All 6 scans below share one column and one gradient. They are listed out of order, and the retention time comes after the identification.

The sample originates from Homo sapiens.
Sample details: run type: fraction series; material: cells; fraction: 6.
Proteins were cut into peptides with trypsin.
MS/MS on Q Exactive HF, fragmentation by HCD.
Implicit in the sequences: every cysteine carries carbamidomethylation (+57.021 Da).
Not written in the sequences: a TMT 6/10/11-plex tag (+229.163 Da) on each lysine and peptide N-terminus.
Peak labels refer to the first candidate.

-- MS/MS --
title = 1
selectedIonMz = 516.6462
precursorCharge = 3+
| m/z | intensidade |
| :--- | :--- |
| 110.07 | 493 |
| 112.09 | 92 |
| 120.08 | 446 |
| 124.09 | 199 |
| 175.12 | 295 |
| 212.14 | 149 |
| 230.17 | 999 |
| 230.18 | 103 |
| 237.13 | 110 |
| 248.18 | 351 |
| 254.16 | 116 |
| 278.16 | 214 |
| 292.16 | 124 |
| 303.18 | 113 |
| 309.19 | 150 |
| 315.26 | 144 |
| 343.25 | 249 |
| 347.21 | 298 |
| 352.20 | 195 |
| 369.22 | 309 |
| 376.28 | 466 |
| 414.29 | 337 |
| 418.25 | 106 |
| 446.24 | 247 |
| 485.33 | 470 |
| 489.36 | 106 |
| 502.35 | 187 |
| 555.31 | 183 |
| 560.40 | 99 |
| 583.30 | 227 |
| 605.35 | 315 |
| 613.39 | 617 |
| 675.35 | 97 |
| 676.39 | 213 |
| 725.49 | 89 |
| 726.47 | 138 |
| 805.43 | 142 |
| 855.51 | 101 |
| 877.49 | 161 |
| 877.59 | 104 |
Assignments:
R-NH3 immonium 112.09
y1 175.12
whole tag 230.17
y2-H2O 254.16
y5-NH3++ 303.18
a1 315.26
b1 343.25
y6++ 347.21
y3-NH3 352.20
y3 369.22
b2 414.29
b3 485.33
y5-NH3 605.35
b4 613.39
y6-NH3 676.39
b5 726.47
y7-NH3 805.43
b6 855.51
Possible peptides:
#1 LAAQLEAPRPPR [99%]
RT (min): 51.3

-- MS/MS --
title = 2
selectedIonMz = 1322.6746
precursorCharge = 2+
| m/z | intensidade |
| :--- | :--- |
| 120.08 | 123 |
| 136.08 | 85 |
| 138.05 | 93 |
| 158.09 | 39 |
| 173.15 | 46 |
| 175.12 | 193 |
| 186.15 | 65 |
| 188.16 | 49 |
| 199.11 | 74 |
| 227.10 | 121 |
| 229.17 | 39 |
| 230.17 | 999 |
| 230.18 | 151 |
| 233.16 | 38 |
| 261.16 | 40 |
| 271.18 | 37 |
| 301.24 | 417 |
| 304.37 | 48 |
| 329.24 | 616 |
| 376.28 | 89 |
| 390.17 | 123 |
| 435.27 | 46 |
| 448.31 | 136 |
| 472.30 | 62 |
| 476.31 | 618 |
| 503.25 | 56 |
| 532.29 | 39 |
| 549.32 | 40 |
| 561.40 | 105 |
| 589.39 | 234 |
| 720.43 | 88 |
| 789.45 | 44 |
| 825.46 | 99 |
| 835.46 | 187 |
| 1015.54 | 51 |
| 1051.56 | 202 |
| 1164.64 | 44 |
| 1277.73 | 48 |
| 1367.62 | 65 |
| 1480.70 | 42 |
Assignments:
F immonium 120.08
Y immonium 136.08
y1-NH3 158.09
y1 175.12
int. PE-CO 199.11
int. PE 227.10
whole tag 230.17
int. FI-CO 233.16
int. FI 261.16
y2-NH3 271.18
a1 301.24
b1 329.24
int. PEY 390.17
y3 435.27
a2 448.31
b2 476.31
int. IPEY 503.25
y4-NH3 532.29
y4 549.32
a3 561.40
b3 589.39
b4 720.43
y6 825.46
b5 835.46
y8 1051.56
y9 1164.64
y10 1277.73
b9 1367.62
b10 1480.70
Possible peptides:
#1 VFIMDNCEELIPEYLNFIR [99%]
RT (min): 127.6

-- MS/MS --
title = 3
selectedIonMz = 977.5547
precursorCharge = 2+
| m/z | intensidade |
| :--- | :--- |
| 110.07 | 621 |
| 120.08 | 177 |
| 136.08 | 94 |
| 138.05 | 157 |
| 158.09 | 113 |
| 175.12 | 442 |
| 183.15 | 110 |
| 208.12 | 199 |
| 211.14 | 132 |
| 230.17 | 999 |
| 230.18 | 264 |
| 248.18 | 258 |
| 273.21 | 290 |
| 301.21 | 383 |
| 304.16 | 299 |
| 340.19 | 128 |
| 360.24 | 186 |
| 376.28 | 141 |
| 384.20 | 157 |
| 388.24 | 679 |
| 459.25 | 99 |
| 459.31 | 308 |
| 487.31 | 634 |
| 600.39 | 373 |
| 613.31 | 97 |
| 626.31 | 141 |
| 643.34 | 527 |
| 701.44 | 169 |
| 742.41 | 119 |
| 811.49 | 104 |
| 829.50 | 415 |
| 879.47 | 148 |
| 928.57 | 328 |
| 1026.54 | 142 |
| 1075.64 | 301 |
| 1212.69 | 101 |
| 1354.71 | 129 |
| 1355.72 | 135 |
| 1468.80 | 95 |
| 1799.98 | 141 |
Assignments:
H immonium 110.07
F immonium 120.08
y1-NH3 158.09
y1 175.12
int. PL-CO 183.15
int. PL 211.14
whole tag 230.17
a1 273.21
b1 301.21
y2 304.16
int. PLE 340.19
a2 360.24
int. VFH 384.20
b2 388.24
a3 459.31
b3 487.31
b4 600.39
y5-NH3 626.31
y5 643.34
b5 701.44
y6 742.41
b6-H2O 811.49
b6 829.50
y7 879.47
b7 928.57
y8 1026.54
b8 1075.64
b9 1212.69
y11 1354.71
y11 isotope 1355.72
Possible peptides:
#1 ASVITQVFHVPLEER [99%]
RT (min): 109.3

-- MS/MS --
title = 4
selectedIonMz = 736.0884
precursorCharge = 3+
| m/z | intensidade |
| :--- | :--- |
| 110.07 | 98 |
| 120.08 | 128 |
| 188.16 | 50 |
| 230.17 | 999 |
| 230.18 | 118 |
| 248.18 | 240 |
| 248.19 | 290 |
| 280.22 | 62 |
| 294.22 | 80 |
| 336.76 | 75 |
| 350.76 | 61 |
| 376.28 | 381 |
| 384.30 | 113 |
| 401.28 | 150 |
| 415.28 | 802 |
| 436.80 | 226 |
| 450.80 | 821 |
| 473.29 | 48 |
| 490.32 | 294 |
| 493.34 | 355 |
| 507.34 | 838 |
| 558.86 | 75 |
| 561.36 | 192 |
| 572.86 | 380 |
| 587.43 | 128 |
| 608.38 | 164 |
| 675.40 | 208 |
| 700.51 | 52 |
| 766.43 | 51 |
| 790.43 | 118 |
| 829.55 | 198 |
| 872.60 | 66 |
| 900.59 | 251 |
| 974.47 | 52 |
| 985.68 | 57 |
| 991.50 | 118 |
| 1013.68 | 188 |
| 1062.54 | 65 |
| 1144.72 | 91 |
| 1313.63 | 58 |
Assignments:
whole tag 230.17
b1++ 294.22
b2++ 350.76
y1 376.28
b3++ 415.28
b4++ 450.80
y2-NH3 473.29
y2 490.32
b5++ 507.34
y3 561.36
b6++ 572.86
b1 587.43
b7++ 608.38
y4 675.40
b2 700.51
b10++ 766.43
y5 790.43
b3 829.55
a4 872.60
b4 900.59
y7-NH3 974.47
a5 985.68
y7 991.50
b5 1013.68
y8 1062.54
b6 1144.72
Possible peptides:
#1 KLEALMASNDNANK [99%]
RT (min): 67.3

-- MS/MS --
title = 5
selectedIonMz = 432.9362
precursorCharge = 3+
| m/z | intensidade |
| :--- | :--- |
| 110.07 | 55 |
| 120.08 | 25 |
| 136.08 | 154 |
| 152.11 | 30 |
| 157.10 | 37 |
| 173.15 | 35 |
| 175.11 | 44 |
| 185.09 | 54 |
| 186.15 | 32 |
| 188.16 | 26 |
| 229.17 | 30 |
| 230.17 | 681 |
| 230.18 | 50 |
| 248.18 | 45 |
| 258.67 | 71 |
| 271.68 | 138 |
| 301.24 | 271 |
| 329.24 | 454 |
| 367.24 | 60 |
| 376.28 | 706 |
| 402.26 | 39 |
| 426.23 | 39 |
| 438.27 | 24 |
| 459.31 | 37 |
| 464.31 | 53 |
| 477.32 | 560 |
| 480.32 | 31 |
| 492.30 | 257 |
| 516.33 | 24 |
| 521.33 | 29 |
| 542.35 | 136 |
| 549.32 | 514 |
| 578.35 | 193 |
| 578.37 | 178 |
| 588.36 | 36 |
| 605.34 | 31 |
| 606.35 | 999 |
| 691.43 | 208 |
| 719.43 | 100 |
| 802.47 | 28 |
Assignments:
Y immonium 136.08
whole tag 230.17
a1 301.24
b1 329.24
y1 376.28
y2-H2O 459.31
a2 464.31
y2 477.32
b2 492.30
a3 521.33
b3 549.32
a4 578.35
y3 578.37
b4 606.35
a5 691.43
b5 719.43
b6-H2O 802.47
Possible peptides:
#1 VYGGLTTK [99%]
RT (min): 53.5

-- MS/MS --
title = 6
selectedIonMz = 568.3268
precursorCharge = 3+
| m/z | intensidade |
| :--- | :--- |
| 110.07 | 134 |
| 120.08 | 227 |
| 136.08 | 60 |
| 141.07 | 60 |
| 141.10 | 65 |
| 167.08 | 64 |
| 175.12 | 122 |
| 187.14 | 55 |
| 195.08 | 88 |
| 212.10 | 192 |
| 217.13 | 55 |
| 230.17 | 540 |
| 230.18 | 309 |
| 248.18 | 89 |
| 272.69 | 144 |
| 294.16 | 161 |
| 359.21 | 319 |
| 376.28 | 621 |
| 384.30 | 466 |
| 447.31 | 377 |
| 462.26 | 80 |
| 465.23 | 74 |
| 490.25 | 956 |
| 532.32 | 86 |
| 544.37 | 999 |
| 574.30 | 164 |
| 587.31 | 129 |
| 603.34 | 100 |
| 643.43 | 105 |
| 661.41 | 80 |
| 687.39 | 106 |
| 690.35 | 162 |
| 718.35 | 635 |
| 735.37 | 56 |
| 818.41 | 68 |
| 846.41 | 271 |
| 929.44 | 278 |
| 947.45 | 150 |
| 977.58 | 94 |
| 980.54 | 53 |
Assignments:
whole tag 230.17
y3++ 272.69
b1 359.21
y1 376.28
y2 447.31
a2 462.26
b2 490.25
y3 544.37
b3 587.31
y4 643.43
a4 690.35
b4 718.35
a5 818.41
b5 846.41
b6-H2O 929.44
b6 947.45
Possible peptides:
#1 EMPMQTLVPAK [99%]
RT (min): 89.0